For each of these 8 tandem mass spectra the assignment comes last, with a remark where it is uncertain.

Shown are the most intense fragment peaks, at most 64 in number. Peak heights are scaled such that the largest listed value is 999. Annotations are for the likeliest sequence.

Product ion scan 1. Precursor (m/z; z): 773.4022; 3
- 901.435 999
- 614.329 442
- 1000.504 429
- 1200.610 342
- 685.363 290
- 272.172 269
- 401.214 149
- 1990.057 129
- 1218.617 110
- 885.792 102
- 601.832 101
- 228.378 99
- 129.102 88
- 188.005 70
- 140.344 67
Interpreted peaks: 901.435 y9, 614.329 y6, 1000.504 y10, 1200.610 b12-H2O, 685.363 y7, 272.172 y2, 401.214 y3, 1218.617 b12
Best candidate: KTVTELTDSGVSVVSEAGGVEPR picked at isotope +1 (prob. 90%)
Calculated mass: 2316.1809 Da | Source protein: Axin (LOC113494741, A0A7E5VL07) | Position in protein: 498-520

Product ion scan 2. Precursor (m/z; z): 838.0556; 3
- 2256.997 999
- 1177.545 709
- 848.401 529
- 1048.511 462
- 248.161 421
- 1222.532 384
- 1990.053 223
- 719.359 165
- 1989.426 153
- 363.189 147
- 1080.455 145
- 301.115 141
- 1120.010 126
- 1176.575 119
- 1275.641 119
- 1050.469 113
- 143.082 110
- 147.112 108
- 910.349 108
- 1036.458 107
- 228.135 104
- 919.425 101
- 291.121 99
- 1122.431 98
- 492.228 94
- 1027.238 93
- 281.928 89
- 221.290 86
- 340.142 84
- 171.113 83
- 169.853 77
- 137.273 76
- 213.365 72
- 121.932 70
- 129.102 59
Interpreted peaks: 2256.997 y20, 1177.545 y10, 848.401 y7, 1048.511 y9, 248.161 y2, 1222.532 b12, 719.359 y6, 363.189 y3, 1120.010 y20-H2O 2+, 143.082 b2, 147.112 y1, 1036.458 b10, 228.135 int. QV, 492.228 y4, 171.113 int. LG, 129.102 y1-H2O
Best candidate: AALGTDEQVEEGIESIENLEDTK with a sodium ion in place of a proton (+21.982 Da) (unlocalised) (prob. 90%)
Source protein: DNA replication licensing factor MCM2 (LOC113499445, A0A7E5W5G6) | Position in protein: 134-156

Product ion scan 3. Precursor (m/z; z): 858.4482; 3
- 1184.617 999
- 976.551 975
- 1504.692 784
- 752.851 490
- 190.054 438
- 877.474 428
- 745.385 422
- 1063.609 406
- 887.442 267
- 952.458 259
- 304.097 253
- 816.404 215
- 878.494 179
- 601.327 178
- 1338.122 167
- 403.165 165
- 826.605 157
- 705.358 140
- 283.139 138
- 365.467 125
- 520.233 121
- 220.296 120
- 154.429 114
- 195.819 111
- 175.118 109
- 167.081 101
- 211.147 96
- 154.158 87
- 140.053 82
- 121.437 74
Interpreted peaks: 1184.617 y12, 976.551 b9, 877.474 b8, 745.385 y7, 887.442 y9, 816.404 y8, 601.327 y5, 283.139 int. PAGG
Best candidate: HEVPLTSLVPAGGMPSIAAGSPIN[Deamidated]EK (prob. 75%) / none of these (prob. 25%)

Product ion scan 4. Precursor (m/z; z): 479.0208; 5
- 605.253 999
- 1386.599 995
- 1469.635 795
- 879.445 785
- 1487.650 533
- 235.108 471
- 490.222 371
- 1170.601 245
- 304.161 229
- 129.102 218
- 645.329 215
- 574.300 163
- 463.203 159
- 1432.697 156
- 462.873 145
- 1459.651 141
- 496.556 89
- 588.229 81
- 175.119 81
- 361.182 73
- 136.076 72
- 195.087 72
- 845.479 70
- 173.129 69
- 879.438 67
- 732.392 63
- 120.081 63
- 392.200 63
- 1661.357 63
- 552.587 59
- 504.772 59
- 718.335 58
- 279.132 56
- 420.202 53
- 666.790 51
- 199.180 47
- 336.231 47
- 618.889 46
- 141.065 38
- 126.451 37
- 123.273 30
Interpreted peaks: 605.253 y5, 1386.599 b12, 1469.635 b13-H2O, 1487.650 b13, 490.222 y4, 304.161 y2, 463.203 b12 3+ isotope, 462.873 b12 3+, 1459.651 a13, 496.556 b13 3+, 588.229 y5-NH3, 175.119 y1, 195.087 b2, 718.335 y6, 279.132 b5 2+, 420.202 b4
Best candidate: HGPQHSMRPENDTVSLN[Deamidated]GEER (prob. 75%) / none of these (prob. 25%)

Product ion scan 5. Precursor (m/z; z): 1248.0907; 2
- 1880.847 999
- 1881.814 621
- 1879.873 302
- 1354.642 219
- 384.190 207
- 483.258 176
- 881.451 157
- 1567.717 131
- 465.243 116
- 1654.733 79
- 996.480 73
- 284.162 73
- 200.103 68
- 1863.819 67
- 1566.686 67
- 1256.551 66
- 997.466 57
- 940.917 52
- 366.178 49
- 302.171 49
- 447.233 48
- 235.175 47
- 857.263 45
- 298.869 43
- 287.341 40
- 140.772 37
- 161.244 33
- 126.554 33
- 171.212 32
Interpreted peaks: 1880.847 y18, 384.190 b4-H2O, 483.258 b5-H2O, 1567.717 y15, 1654.733 y16, 284.162 int. TTV-H2O, 200.103 b2, 1863.819 y18-NH3, 1256.551 y12, 997.466 y9, 940.917 y18 2+, 302.171 int. TTV
Best candidate: AQTTVIPESPDVSGDDSFISASN[Deamidated]R picked at isotope +1 (prob. 45%) / AQTTVIPESPDVSGDDSFISASNR picked at isotope +2 (prob. 40%)
Source protein: Mediator of DNA damage checkpoint protein 1 (LOC113503656, A0A7E5WL66) | Position in protein: 158-181

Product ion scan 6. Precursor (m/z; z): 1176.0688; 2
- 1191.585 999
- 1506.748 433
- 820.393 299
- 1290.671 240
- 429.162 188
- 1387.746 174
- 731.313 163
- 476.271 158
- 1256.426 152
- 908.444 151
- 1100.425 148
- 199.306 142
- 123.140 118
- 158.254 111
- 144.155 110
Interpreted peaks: 1191.585 y13, 1506.748 y16, 820.393 y8, 1290.671 y14, 429.162 b4-H2O, 731.313 b7, 476.271 y4
Best candidate: DTETVNALSEVGGGISGTADSIEK picked at isotope +1 (prob. 90%)
Calculated mass: 2349.1183 Da | Source protein: Uncharacterized protein LOC113497525 (LOC113497525, A0A7E5VX95) | Position in protein: 68-91

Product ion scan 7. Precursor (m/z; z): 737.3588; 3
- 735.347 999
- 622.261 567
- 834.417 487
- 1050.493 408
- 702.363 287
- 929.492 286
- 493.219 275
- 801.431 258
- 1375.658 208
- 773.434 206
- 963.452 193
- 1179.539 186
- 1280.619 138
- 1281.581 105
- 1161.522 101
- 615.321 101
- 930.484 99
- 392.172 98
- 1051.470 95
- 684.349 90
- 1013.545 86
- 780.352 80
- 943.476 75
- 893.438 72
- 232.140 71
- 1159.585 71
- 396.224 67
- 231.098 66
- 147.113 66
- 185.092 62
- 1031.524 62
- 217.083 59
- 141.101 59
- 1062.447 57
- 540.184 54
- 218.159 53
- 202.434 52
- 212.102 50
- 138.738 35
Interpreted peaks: 735.347 y6, 622.261 y5, 834.417 y7, 1050.493 y9, 702.363 b6, 929.492 b8, 493.219 y4, 801.431 b7, 1375.658 b12, 773.434 a7, 963.452 y8, 1179.539 y10, 1161.522 y10-H2O, 615.321 b5, 392.172 y3, 684.349 b6-H2O, 232.140 y2, 1159.585 b10, 231.098 int. TE, 217.083 int. ES
Best candidate: IRDMVSVQTESEVLETC[Carbamidomethyl]GR picked at isotope +1 (prob. 99%)
Calculated mass: 2208.0515 Da | Source protein: Cohesin subunit SA-1 isoform X1 (LOC113498292, A0A7E5W0K6) | Position in protein: 685-703

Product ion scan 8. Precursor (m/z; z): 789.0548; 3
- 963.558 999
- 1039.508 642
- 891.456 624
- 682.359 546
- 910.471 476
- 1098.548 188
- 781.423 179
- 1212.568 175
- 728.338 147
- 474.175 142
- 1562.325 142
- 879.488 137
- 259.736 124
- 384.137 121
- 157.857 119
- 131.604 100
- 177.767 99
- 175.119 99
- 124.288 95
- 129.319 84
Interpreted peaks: 1039.508 y9, 682.359 y6, 910.471 y8, 781.423 y7, 1212.568 b11, 728.338 b6, 175.119 y1
Best candidate: SDLHQFIGEANIEEVSSGLYR picked at isotope +1 (prob. 90%)
Calculated mass: 2363.1394 Da | Source protein: Mucolipin-3-like (LOC113497873, A0A7E5VYM2) | Position in protein: 546-566

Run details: Species listed for the study: Spodoptera frugiperda and Trichoplusia ni. Peptides were produced with trypsin as the protease. These are deconvoluted peaks, so an ion of higher charge, the precursor included, can appear at its 1+ m/z.